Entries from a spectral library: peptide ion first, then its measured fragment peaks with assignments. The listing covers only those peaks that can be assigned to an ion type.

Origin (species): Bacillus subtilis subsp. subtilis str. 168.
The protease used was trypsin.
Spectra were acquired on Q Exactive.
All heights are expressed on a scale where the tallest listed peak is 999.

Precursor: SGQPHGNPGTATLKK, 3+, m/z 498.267
```
(101.071 420) "imm Q"
(110.071 222) "imm H"
(117.066 148) "a2"
(129.103 999) "y1-H2O"
(130.086 205) "y1-NH3"
(145.061 380) "b2"
(147.113 416) "y1"
(275.208 101) "y2"
(406.187 142) "internal PHGN"
(489.340 121) "y4"
(560.377 185) "y5"
(661.427 146) "y6"
(678.302 235) "b7"
```
Match probability: 0.99

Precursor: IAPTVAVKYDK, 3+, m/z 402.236
```
(129.103 872) "y1-H2O"
(130.087 141) "y1-NH3"
(136.076 653) "imm Y"
(147.114 218) "y1"
(157.135 999) "a2"
(185.129 350) "b2"
(425.205 173) "y3"
(462.270 144) "y8(2+)"
(510.791 199) "y9(2+)"
(553.298 326) "y4"
(723.402 362) "y6"
(822.483 165) "y7"
(923.523 261) "y8"
```
Match probability: 0.99